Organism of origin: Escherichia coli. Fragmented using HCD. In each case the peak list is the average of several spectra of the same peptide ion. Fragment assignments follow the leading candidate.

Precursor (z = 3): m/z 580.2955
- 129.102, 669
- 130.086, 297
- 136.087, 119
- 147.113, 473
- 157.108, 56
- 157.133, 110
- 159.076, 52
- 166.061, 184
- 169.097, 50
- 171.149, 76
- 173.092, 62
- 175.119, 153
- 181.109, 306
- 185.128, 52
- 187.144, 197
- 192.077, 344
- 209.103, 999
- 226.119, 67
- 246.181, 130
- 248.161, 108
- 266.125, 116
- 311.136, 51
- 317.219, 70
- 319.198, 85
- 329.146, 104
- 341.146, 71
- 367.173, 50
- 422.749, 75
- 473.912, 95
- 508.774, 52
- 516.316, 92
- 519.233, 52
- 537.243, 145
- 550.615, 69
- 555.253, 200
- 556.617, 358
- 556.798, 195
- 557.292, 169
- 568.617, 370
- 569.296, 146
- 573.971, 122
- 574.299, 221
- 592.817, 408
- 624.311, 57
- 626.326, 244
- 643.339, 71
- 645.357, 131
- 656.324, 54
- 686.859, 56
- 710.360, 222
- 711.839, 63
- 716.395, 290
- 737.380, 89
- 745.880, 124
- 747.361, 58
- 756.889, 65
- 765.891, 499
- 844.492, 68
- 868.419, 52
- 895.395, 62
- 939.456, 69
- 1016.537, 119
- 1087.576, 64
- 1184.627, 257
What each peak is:
- 147.113: y1
- 246.181: y2
- 317.219: y3
- 516.316: y5
- 645.357: y6
- 716.395: y7
- 844.492: y8
- 422.749: y8^2
- 1016.537: y10
- 508.774: y10^2
- 1087.576: y11
- 1184.627: y12
- 592.817: y12^2
- 643.339: y13^2
- 686.859: y14^2
- 737.380: y15^2
- 765.891: y16^2
- 556.617: y17^3
- 209.103: b2
- 266.125: b3
- 367.173: b4
- 555.253: b6
- 895.395: b10
- 711.839: b15^2
- 129.102: y1-18
- 130.086: y1-17
- 756.889: y16-18^2
- 537.243: b6-18
- 181.109: a2
- 574.299: prec-18^3
- 159.076: int. GT
- 169.097: int. PA
- 226.119: int. PAG
- 311.136: int. EAQ-18
- 329.146: int. EAQ
- 341.146: int. PAGD
Top candidate: AHGTSTPAGDKAEAQAVK (99%)
Mods: none; Matched intensity: 65%; Bonds covered: 15 of 17; Protein match: 3-oxoacyl-[acyl-carrier-protein] synthase 2 (fabF, P0AAI5); Protein's organism: Escherichia coli